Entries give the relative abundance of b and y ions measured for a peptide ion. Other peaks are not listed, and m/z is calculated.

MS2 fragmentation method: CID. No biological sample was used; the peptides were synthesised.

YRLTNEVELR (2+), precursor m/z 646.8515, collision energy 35
288.20 ... 62.5 <y2>
320.17 ... 7.0 <b2>
323.18 ... 0.2 <y5(2+)>
324.68 ... 0.3 <b5(2+)>
380.20 ... 0.3 <y6(2+)>
389.20 ... 0.3 <b6(2+)>
417.25 ... 3.3 <y3>
430.73 ... 0.3 <y7(2+)>
433.26 ... 1.2 <b3>
438.73 ... 0.7 <b7(2+)>
487.27 ... 0.3 <y8(2+)>
503.25 ... 1.3 <b8(2+)>
516.31 ... 28.3 <y4>
534.30 ... 1.4 <b4>
559.80 ... 1.3 <b9(2+)>
565.32 ... 3.6 <y9(2+)>
648.35 ... 0.3 <b5>
759.40 ... 8.2 <y6>
777.39 ... 28.3 <b6>
860.45 ... 13.5 <y7>
876.46 ... 11.4 <b7>
973.53 ... 29.8 <y8>
1005.50 ... 100.0 <b8>
1118.58 ... 14.3 <b9>
1129.63 ... 0.4 <y9>

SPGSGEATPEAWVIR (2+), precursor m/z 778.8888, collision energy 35
242.11 ... 1.3 <b3>
288.20 ... 2.2 <y2>
329.15 ... 2.4 <b4>
386.17 ... 1.5 <b5>
387.27 ... 5.4 <y3>
435.75 ... 0.5 <y7(2+)>
486.27 ... 0.6 <y8(2+)>
515.21 ... 6.4 <b6>
521.79 ... 0.2 <y9(2+)>
573.35 ... 7.5 <y4>
586.25 ... 9.0 <b7>
586.31 ... 9.0 <y10(2+)>
644.39 ... 8.6 <y5>
658.34 ... 0.5 <y12(2+)>
687.29 ... 17.7 <b8>
735.37 ... 9.8 <y14(2+)>
773.43 ... 1.1 <y6>
784.35 ... 0.2 <b9>
870.48 ... 100.0 <y7>
913.39 ... 2.4 <b10>
971.53 ... 41.0 <y8>
984.43 ... 2.5 <b11>
1042.57 ... 33.5 <y9>
1170.51 ... 3.7 <b12>
1171.61 ... 8.7 <y10>
1228.63 ... 12.8 <y11>
1269.57 ... 1.8 <b13>
1315.66 ... 4.2 <y12>
1372.69 ... 5.5 <y13>
1382.66 ... 2.8 <b14>
1469.74 ... 0.2 <y14>

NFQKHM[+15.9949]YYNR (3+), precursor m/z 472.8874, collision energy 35
145.08 ... 0.1 <y2(2+)>
175.12 ... 7.8 <y1>
262.12 ... 14.9 <b2>
289.16 ... 8.0 <y2>
308.15 ... 0.9 <y4(2+)>
328.17 ... 6.9 <b5(2+)>
381.67 ... 34.5 <y5(2+)>
390.18 ... 9.8 <b3>
401.69 ... 17.8 <b6(2+)>
450.20 ... 58.3 <y6(2+)>
483.22 ... 3.6 <b7(2+)>
514.24 ... 31.4 <y7(2+)>
518.27 ... 1.5 <b4>
564.75 ... 0.7 <b8(2+)>
578.27 ... 100.0 <y8(2+)>
615.29 ... 31.2 <y4>
651.81 ... 31.9 <y9(2+)>
655.33 ... 2.5 <b5>
762.32 ... 12.4 <y5>
802.37 ... 0.2 <b6>
899.38 ... 9.0 <y6>
965.43 ... 0.1 <b7>
1027.48 ... 0.1 <y7>
1128.49 ... 0.1 <b8>
1155.54 ... 0.1 <y8>

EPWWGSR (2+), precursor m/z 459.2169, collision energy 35
175.12 ... 7.3 <y1>
227.10 ... 1.0 <b2>
253.13 ... 0.6 <y4(2+)>
262.15 ... 14.4 <y2>
319.17 ... 100.0 <y3>
346.17 ... 65.7 <y5(2+)>
413.18 ... 2.0 <b3>
505.25 ... 38.4 <y4>
599.26 ... 5.0 <b4>
656.28 ... 1.2 <b5>
691.33 ... 11.4 <y5>
743.31 ... 1.5 <b6>
788.38 ... 1.0 <y6>

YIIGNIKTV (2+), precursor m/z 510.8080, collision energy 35
219.13 ... 10.2 <y2>
277.15 ... 39.4 <b2>
287.68 ... 0.2 <y5(2+)>
316.19 ... 0.1 <y6(2+)>
347.23 ... 7.1 <y3>
372.73 ... 11.1 <y7(2+)>
390.24 ... 8.4 <b3>
401.74 ... 0.4 <b7(2+)>
429.28 ... 1.7 <y8(2+)>
447.26 ... 2.4 <b4>
452.27 ... 4.5 <b8(2+)>
460.31 ... 4.6 <y4>
561.30 ... 2.3 <b5>
574.36 ... 6.4 <y5>
631.38 ... 38.8 <y6>
674.39 ... 7.0 <b6>
744.46 ... 100.0 <y7>
802.48 ... 12.8 <b7>
857.55 ... 1.5 <y8>
903.53 ... 4.2 <b8>

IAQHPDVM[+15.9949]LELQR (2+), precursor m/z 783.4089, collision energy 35
303.18 ... 1.6 <y2>
313.19 ... 0.8 <b3>
381.20 ... 1.0 <b7(2+)>
403.22 ... 0.6 <y6(2+)>
416.26 ... 6.1 <y3>
450.25 ... 23.6 <b4>
510.26 ... 0.3 <y8(2+)>
511.26 ... 0.8 <b9(2+)>
545.30 ... 2.5 <y4>
547.30 ... 1.2 <b5>
558.79 ... 5.3 <y9(2+)>
575.78 ... 0.5 <b10(2+)>
627.32 ... 22.6 <y10(2+)>
632.32 ... 0.8 <b11(2+)>
658.39 ... 2.7 <y5>
662.33 ... 5.6 <b6>
691.35 ... 4.0 <y11(2+)>
696.35 ... 0.9 <b12(2+)>
726.87 ... 87.2 <y12(2+)>
761.39 ... 9.9 <b7>
805.42 ... 5.1 <y6>
904.49 ... 9.3 <y7>
908.43 ... 2.3 <b8>
1019.52 ... 3.4 <y8>
1021.51 ... 2.8 <b9>
1116.57 ... 100.0 <y9>
1150.56 ... 5.8 <b10>
1253.63 ... 10.3 <y10>
1263.64 ... 1.4 <b11>
1381.69 ... 0.5 <y11>
1391.70 ... 3.3 <b12>
1452.73 ... 0.4 <y12>

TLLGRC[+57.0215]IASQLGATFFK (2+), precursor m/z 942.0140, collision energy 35
294.18 ... 14.9 <y2>
328.22 ... 3.9 <b3>
385.24 ... 2.2 <b4>
441.25 ... 26.7 <y3>
443.25 ... 3.1 <b8(2+)>
456.25 ... 4.0 <y8(2+)>
535.29 ... 4.5 <y10(2+)>
541.35 ... 20.6 <b5>
542.30 ... 47.4 <y4>
550.80 ... 8.4 <b10(2+)>
607.34 ... 17.1 <b11(2+)>
613.33 ... 14.5 <y5>
635.85 ... 10.1 <b12(2+)>
670.36 ... 66.6 <y6>
671.37 ... 19.3 <b13(2+)>
701.38 ... 15.9 <b6>
721.89 ... 16.3 <b14(2+)>
749.90 ... 9.2 <y13(2+)>
778.41 ... 32.0 <y14(2+)>
783.44 ... 40.8 <y7>
795.43 ... 13.0 <b15(2+)>
814.46 ... 46.8 <b7>
834.95 ... 43.7 <y15(2+)>
868.96 ... 27.5 <b16(2+)>
885.50 ... 83.1 <b8>
891.49 ... 24.7 <y16(2+)>
911.50 ... 50.2 <y8>
972.53 ... 27.0 <b9>
998.53 ... 44.4 <y9>
1069.57 ... 42.4 <y10>
1100.59 ... 73.8 <b10>
1182.65 ... 18.0 <y11>
1213.67 ... 100.0 <b11>
1270.69 ... 42.6 <b12>
1341.73 ... 78.9 <b13>
1342.68 ... 37.2 <y12>
1442.78 ... 48.0 <b14>
1498.78 ... 2.7 <y13>
1555.80 ... 8.3 <y14>
1589.85 ... 70.0 <b15>
1668.89 ... 3.2 <y15>
1736.92 ... 37.3 <b16>

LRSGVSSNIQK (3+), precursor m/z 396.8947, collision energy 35
138.09 ... 0.1 <y2(2+)>
147.11 ... 13.6 <y1>
179.12 ... 0.1 <b3(2+)>
194.63 ... 0.3 <y3(2+)>
207.63 ... 0.7 <b4(2+)>
251.65 ... 2.7 <y4(2+)>
257.16 ... 40.5 <b5(2+)>
270.19 ... 4.4 <b2>
275.17 ... 6.9 <y2>
295.17 ... 16.5 <y5(2+)>
300.68 ... 21.4 <b6(2+)>
338.68 ... 100.0 <y6(2+)>
344.19 ... 9.1 <b7(2+)>
357.22 ... 2.1 <b3>
388.22 ... 12.6 <y7(2+)>
388.26 ... 12.6 <y3>
401.21 ... 2.8 <b8(2+)>
414.25 ... 9.4 <b4>
416.73 ... 0.3 <y8(2+)>
457.76 ... 20.6 <b9(2+)>
460.25 ... 2.3 <y9(2+)>
502.30 ... 22.5 <y4>
513.31 ... 90.8 <b5>
521.79 ... 74.3 <b10(2+)>
538.30 ... 0.7 <y10(2+)>
589.33 ... 23.2 <y5>
600.35 ... 10.0 <b6>
676.36 ... 29.1 <y6>
687.38 ... 1.6 <b7>
775.43 ... 0.1 <y7>
801.42 ... 2.2 <b8>
914.51 ... 0.3 <b9>

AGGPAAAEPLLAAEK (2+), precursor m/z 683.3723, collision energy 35
276.16 ... 3.0 <y2>
283.14 ... 3.9 <b4>
347.19 ... 11.4 <y3>
354.18 ... 11.9 <b5>
371.23 ... 0.6 <y7(2+)>
418.23 ... 14.6 <y4>
425.21 ... 38.6 <b6>
471.27 ... 0.9 <y9(2+)>
496.25 ... 16.7 <b7>
531.31 ... 6.0 <y5>
542.31 ... 0.9 <y11(2+)>
590.83 ... 25.6 <y12(2+)>
619.34 ... 15.0 <y13(2+)>
625.29 ... 22.8 <b8>
644.40 ... 2.1 <y6>
722.35 ... 0.7 <b9>
741.45 ... 44.0 <y7>
835.43 ... 4.7 <b10>
870.49 ... 41.0 <y8>
941.53 ... 100.0 <y9>
948.51 ... 13.7 <b11>
1012.57 ... 22.3 <y10>
1019.55 ... 16.8 <b12>
1083.60 ... 2.7 <y11>
1090.59 ... 8.6 <b13>
1180.66 ... 0.6 <y12>
1219.63 ... 7.0 <b14>
1237.68 ... 1.2 <y13>
1294.70 ... 0.1 <y14>

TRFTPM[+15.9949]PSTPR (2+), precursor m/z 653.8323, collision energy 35
258.16 ... 43.8 <b2>
272.17 ... 39.3 <y2>
279.16 ... 6.9 <y5(2+)>
302.17 ... 6.8 <b5(2+)>
373.22 ... 26.6 <y3>
401.20 ... 44.4 <y7(2+)>
405.22 ... 32.5 <b3>
424.21 ... 15.5 <b7(2+)>
460.25 ... 20.8 <y4>
467.73 ... 47.6 <b8(2+)>
506.27 ... 44.3 <b4>
518.25 ... 30.7 <b9(2+)>
525.26 ... 30.9 <y9(2+)>
557.30 ... 43.0 <y5>
603.31 ... 54.2 <y10(2+)>
603.32 ... 54.2 <b5>
704.34 ... 24.0 <y6>
750.36 ... 48.3 <b6>
801.39 ... 74.7 <y7>
847.41 ... 6.1 <b7>
902.44 ... 39.1 <y8>
934.45 ... 8.5 <b8>
1035.49 ... 41.5 <b9>
1049.51 ... 67.3 <y9>
1132.55 ... 100.0 <b10>
1205.61 ... 2.6 <y10>

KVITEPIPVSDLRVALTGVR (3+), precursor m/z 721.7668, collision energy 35
228.17 ... 0.9 <b2>
273.17 ... 0.1 <y5(2+)>
274.19 ... 0.3 <y2>
286.18 ... 0.3 <b5(2+)>
331.21 ... 0.3 <y3>
341.25 ... 2.4 <b3>
358.23 ... 0.2 <y7(2+)>
391.24 ... 0.1 <b7(2+)>
432.26 ... 0.8 <y4>
436.28 ... 0.4 <y8(2+)>
442.30 ... 1.7 <b4>
489.31 ... 0.2 <b9(2+)>
492.82 ... 34.8 <y9(2+)>
545.34 ... 1.5 <y5>
550.33 ... 0.7 <y10(2+)>
571.34 ... 10.4 <b5>
590.33 ... 0.6 <b11(2+)>
593.85 ... 1.2 <y11(2+)>
616.38 ... 1.4 <y6>
643.38 ... 0.9 <y12(2+)>
668.40 ... 1.3 <b6>
691.91 ... 11.1 <y13(2+)>
715.45 ... 1.8 <y7>
724.93 ... 0.1 <b13(2+)>
774.46 ... 1.0 <b14(2+)>
781.48 ... 3.0 <b7>
796.98 ... 100.0 <y15(2+)>
861.50 ... 15.9 <y16(2+)>
866.52 ... 1.1 <b16(2+)>
871.55 ... 0.6 <y8>
878.53 ... 0.7 <b8>
912.02 ... 58.9 <y17(2+)>
917.05 ... 1.0 <b17(2+)>
945.56 ... 1.2 <b18(2+)>
968.56 ... 76.3 <y18(2+)>
977.60 ... 0.8 <b9>
984.63 ... 2.7 <y9>
995.09 ... 0.9 <b19(2+)>
1018.10 ... 37.0 <y19(2+)>
1064.64 ... 0.3 <b10>
1099.66 ... 0.1 <y10>
1179.66 ... 8.9 <b11>
1186.69 ... 0.2 <y11>
1285.76 ... 0.1 <y12>
1292.75 ... 0.1 <b12>
1382.81 ... 0.2 <y13>
1448.85 ... 0.1 <b13>
1495.90 ... 0.1 <y14>
1547.92 ... 0.1 <b14>
1618.95 ... 0.1 <b15>

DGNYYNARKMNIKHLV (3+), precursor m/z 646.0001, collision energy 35
231.17 ... 10.4 <y2>
287.10 ... 16.3 <b3>
305.21 ... 0.2 <y5(2+)>
362.23 ... 2.1 <y6(2+)>
368.23 ... 15.9 <y3>
427.75 ... 10.8 <y7(2+)>
450.16 ... 9.5 <b4>
491.80 ... 3.8 <y8(2+)>
496.32 ... 9.1 <y4>
569.85 ... 20.1 <y9(2+)>
605.37 ... 11.6 <y10(2+)>
609.41 ... 9.1 <y5>
613.23 ... 93.9 <b5>
662.39 ... 22.0 <y11(2+)>
664.30 ... 4.4 <b11(2+)>
720.84 ... 7.0 <b12(2+)>
723.45 ... 9.7 <y6>
727.27 ... 11.4 <b6>
743.92 ... 100.0 <y12(2+)>
784.89 ... 56.3 <b13(2+)>
798.31 ... 3.2 <b7>
825.45 ... 66.1 <y13(2+)>
853.41 ... 19.7 <b14(2+)>
854.49 ... 12.0 <y7>
882.47 ... 14.8 <y14(2+)>
909.96 ... 15.1 <b15(2+)>
910.98 ... 11.0 <y15(2+)>
954.41 ... 1.5 <b8>
982.59 ... 1.4 <y8>
1082.50 ... 2.5 <b9>
1138.69 ... 0.4 <y9>
1213.54 ... 0.1 <b10>
1327.58 ... 0.2 <b11>
1440.67 ... 0.4 <b12>
1568.76 ... 0.1 <b13>

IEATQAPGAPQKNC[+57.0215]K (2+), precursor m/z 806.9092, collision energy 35
243.13 ... 1.5 <b2>
307.14 ... 1.7 <y2>
314.17 ... 2.0 <b3>
415.22 ... 1.0 <b4>
421.19 ... 3.9 <y3>
423.22 ... 0.7 <y7(2+)>
500.26 ... 2.7 <y9(2+)>
535.77 ... 2.4 <y10(2+)>
543.28 ... 2.5 <b5>
549.28 ... 3.2 <y4>
599.80 ... 1.4 <y11(2+)>
614.31 ... 7.3 <b6>
650.33 ... 9.2 <y12(2+)>
653.84 ... 0.4 <b13(2+)>
677.34 ... 5.5 <y5>
685.85 ... 30.4 <y13(2+)>
711.37 ... 0.7 <b7>
733.86 ... 2.4 <b14(2+)>
750.37 ... 5.2 <y14(2+)>
768.39 ... 1.7 <b8>
774.39 ... 36.3 <y6>
839.43 ... 9.0 <b9>
845.43 ... 4.1 <y7>
902.45 ... 5.0 <y8>
936.48 ... 0.2 <b10>
999.50 ... 100.0 <y9>
1064.54 ... 1.6 <b11>
1070.54 ... 21.7 <y10>
1192.63 ... 0.7 <b12>
1198.60 ... 2.4 <y11>
1299.65 ... 1.1 <y12>
1306.68 ... 2.4 <b13>
1370.68 ... 0.9 <y13>
1466.71 ... 0.7 <b14>
1499.73 ... 0.1 <y14>